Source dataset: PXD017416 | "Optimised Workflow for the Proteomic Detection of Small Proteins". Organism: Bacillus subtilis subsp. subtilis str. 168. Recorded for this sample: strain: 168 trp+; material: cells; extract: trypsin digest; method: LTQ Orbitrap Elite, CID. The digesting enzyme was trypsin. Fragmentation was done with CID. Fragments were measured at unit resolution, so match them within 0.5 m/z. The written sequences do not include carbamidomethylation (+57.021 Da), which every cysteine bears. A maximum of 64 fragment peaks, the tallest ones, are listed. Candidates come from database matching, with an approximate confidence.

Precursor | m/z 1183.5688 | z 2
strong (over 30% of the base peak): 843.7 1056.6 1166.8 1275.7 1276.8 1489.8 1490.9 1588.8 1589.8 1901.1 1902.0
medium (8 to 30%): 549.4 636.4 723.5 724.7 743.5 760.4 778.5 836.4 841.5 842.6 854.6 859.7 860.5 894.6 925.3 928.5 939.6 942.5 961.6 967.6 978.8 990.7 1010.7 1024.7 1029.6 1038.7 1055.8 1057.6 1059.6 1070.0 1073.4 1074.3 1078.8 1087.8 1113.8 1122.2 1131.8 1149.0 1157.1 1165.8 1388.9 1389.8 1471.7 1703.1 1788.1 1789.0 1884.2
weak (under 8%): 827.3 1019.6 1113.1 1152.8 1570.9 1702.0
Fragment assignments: y14 = 1489.8, y15 = 1588.8, y12 = 1275.7, y14 M+1 = 1490.9, b18 = 1901.1, y15 M+1 = 1589.8, y12 M+1 = 1276.8, b18 M+1 = 1902.0, b7 = 778.5, y10 = 1059.6, y14-H2O = 1471.7, b20++ = 1087.8, b17 M+1 = 1789.0, b17 = 1788.1, b8-NH3 = 860.5, b7-H2O = 760.4, b9-NH3 = 961.6, b17++ = 894.6, y16 = 1702.0, y15-H2O = 1570.9
Proposed peptides:
1) STFNNTIVTITDTHGNAISWSS (very likely)
Formula: C102H156N28O37 | Precursor mass error: +1.9 ppm | Intensity explained: 47% | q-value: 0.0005 | Organism: Bacillus subtilis | Measured neutral mass: 2365.123 Da | Residues the ladder does not order: S1-T6, T9-I10, T11-D12, T13-A17, S19-W20